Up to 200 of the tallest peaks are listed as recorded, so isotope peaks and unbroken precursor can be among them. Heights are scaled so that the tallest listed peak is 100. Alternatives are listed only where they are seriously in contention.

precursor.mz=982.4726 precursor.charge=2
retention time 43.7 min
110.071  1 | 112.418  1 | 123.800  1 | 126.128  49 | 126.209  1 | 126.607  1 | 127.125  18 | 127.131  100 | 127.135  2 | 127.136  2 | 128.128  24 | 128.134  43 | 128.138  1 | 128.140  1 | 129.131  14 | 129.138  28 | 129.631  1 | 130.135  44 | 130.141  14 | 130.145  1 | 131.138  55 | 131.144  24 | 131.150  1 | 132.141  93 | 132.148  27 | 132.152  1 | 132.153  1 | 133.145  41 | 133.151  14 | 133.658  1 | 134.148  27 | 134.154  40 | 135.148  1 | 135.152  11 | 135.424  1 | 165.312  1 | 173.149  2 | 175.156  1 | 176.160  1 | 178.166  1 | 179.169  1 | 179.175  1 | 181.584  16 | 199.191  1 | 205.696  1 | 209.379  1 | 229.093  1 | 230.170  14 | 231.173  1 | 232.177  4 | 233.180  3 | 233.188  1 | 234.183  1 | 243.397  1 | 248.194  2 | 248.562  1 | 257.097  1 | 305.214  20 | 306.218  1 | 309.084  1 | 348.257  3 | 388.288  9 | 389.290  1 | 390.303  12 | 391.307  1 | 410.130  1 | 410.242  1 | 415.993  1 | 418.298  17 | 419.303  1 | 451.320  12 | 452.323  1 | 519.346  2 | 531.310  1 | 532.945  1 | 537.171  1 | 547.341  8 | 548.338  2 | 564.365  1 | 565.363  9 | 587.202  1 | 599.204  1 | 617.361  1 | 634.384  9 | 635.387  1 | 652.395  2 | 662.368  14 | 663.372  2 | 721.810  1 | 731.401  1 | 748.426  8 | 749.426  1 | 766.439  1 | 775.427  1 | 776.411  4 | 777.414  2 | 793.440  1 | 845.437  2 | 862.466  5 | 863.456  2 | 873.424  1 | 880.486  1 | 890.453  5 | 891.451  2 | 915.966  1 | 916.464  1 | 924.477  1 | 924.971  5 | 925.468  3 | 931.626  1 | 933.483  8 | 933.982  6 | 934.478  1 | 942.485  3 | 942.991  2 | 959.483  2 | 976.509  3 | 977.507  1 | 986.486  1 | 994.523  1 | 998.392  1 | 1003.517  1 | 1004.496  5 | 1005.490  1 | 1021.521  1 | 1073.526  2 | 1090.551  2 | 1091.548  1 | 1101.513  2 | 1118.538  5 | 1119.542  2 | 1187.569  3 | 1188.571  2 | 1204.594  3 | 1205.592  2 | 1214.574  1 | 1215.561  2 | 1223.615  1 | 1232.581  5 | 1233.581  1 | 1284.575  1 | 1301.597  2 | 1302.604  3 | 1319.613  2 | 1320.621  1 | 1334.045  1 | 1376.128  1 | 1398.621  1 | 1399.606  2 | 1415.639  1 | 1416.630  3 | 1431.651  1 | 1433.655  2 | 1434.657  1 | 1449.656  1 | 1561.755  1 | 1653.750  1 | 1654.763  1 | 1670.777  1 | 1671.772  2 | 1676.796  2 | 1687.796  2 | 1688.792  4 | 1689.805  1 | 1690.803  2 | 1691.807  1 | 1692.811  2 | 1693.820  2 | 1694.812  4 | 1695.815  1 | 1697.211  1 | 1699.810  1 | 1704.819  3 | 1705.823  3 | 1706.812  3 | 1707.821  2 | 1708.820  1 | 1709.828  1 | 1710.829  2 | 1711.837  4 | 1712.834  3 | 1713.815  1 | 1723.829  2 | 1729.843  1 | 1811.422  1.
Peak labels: y1 = 451.320 | y2 = 565.363 | b1 = 418.298 | b2 = 547.341 | b3 = 662.368 | b4 = 776.411 | b5 = 890.453 | b6 = 1004.496 | b7 = 1118.538 | b8 = 1232.581 | y4-H3PO4 = 748.426 | y5-H3PO4 = 862.466 | y6-H3PO4 = 976.509 | y7-H3PO4 = 1090.551 | y8-H3PO4 = 1204.594 | y8-H2O = 1284.575 | b5-NH3 = 873.424 | b6-H2O = 986.486 | b7-NH3 = 1101.513 | b8-H2O = 1214.574 | b8-NH3 = 1215.561 | b9-H3PO4 = 1301.597 | b10-H3PO4 = 1415.639 | a1 = 390.303 | a2 = 519.346 | p-H3PO4++ = 933.483 | internal NN = 229.093 | cleaved tag = 305.214 | reporter ion = 126.128 | reporter ion = 127.125 | reporter ion = 127.131 | reporter ion = 127.135 | reporter ion = 127.136 | reporter ion = 128.128 | reporter ion = 128.134 | reporter ion = 128.138 | reporter ion = 128.140 | reporter ion = 129.131 | reporter ion = 129.138 | reporter ion = 130.135 | reporter ion = 130.141 | reporter ion = 130.145 | reporter ion = 131.138 | reporter ion = 131.144 | reporter ion = 131.150 | reporter ion = 132.141 | reporter ion = 132.148 | reporter ion = 132.152 | reporter ion = 132.153 | reporter ion = 133.145 | reporter ion = 133.151 | reporter ion = 134.148 | reporter ion = 134.154 | reporter ion = 135.148 | reporter ion = 135.152 | cleaved tag 13C = 306.218 | a1 13C = 391.307 | b1 13C = 419.303 | y1 13C = 452.323 | b3 13C = 663.372 | y4-H3PO4 13C = 749.426 | b4 13C = 777.414 | b5 13C = 891.451 | p-H3PO4++ 13C = 933.982 | p-H3PO4++ 13C2 = 934.478 | y6-H3PO4 13C = 977.507 | y7-H3PO4 13C = 1091.548 | b7 13C = 1119.542 | y8-H3PO4 13C = 1205.592 | b8 13C = 1233.581 | b9-H3PO4 13C = 1302.604
Potential peptides: {"(tmtpro)-LEDNNNNNS(ph)NK(tmtpro)": "99%"}
Elemental formula: C64[13C]14H129N20[15N]4O32P | Explained intensity: 81% | Bonds covered: 10 of 10 | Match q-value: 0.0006 | Measured neutral mass: 1962.931 Da | Order taken from the database: none

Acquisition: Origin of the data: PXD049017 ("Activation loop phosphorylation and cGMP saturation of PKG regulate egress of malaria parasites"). Sample: Plasmodium falciparum 3D7. Sample details: strain: 3D7; material: schizonts; treatment: compound 2 for 2 h then washout for 15 min; extract: phosphopeptides (SMOAC TiO2 and Fe-NTA), high pH reversed-phase fraction; tmt mix: PKG-GFP control, pkg T695A and pkg T695E lines (rapamycin treated), 3 biological x 2 technical replicates; fraction: 4. The proteins underwent trypsin digestion. The mass spectrometer used was Orbitrap Eclipse, with HCD as the fragmentation method.